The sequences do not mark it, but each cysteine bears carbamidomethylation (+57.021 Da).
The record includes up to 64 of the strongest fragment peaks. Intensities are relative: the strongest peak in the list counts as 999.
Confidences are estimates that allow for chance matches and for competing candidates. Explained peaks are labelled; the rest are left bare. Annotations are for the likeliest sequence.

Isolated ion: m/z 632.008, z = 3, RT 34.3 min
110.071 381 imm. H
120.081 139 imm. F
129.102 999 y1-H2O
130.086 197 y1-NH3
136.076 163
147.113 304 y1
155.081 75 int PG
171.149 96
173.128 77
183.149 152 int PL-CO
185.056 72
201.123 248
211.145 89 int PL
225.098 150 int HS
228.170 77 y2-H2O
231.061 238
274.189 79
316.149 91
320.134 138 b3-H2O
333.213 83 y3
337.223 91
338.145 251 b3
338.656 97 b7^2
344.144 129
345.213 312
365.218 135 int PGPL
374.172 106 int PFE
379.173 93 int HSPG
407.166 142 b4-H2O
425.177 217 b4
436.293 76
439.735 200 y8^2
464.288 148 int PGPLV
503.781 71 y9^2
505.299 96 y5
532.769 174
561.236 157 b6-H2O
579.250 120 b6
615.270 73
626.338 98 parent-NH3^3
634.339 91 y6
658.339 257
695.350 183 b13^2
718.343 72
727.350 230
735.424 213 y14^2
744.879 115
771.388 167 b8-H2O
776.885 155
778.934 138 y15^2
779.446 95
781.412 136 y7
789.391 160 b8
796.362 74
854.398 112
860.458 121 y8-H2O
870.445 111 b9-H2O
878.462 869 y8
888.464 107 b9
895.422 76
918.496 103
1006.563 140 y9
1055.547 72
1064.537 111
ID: EAHSPGPLVKPFETASVK (prob. 0.99)
Formula: C86H136N22O26 | Monoisotopic mass: 1892.9996 Da | Intensity explained: 68% | Bond coverage: 12 of 17 | Measured neutral mass: 1893.002 Da

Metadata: Recorded for this sample: run type: standard. The spectra were recorded with HCD fragmentation. The peptides are synthetic standards.